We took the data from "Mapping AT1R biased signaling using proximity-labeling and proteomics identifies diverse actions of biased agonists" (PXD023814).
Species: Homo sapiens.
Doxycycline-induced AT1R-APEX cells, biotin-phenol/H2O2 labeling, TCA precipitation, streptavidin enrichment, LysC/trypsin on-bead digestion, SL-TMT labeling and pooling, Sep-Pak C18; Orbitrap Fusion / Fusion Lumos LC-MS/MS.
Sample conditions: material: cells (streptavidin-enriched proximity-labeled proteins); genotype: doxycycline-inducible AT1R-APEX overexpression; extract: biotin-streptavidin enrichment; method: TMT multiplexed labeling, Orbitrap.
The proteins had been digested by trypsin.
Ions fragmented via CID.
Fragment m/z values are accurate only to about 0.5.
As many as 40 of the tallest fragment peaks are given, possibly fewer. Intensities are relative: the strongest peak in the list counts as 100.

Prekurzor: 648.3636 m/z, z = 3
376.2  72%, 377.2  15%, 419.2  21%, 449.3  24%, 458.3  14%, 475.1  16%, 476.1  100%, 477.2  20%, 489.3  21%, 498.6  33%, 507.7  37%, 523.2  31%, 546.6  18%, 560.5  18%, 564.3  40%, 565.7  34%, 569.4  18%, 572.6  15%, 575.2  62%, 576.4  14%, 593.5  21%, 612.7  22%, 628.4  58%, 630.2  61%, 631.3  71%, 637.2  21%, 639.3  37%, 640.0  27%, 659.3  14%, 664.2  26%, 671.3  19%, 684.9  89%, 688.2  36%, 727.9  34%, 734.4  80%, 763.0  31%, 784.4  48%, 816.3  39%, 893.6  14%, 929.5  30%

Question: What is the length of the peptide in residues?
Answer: Residues: 15.

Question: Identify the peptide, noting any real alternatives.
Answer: (tmt)-HDGQFTVIQLVGMLR (0.99)

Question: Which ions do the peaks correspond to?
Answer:
476.1: y(4)
684.9: b(10)++
734.4: b(11)++
575.2: y(5)
628.4: b(9)++
564.3: b(8)++
816.3: y(7)
507.7: b(7)++
639.3: y(11)++
688.2: y(6)
565.7: y(10)++
763.0: b(12)++
929.5: y(8)
419.2: y(3)
477.2: y(4) isotope
671.3: y(6)-NH3
458.3: b(6)++
576.4: y(5) isotope

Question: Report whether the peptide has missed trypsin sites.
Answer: No site was missed.

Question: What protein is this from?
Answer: Ephrin type-A receptor 7 (EPHA7, Q15375), residues 726 to 740.

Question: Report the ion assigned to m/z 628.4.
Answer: The annotation at m/z 628.4 is b(9)++, which stands for the first 9 residues (HDGQFTVIQ), charge 2+.

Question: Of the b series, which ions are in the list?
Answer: b6, b7, b8, b9, b10, b11 and b12.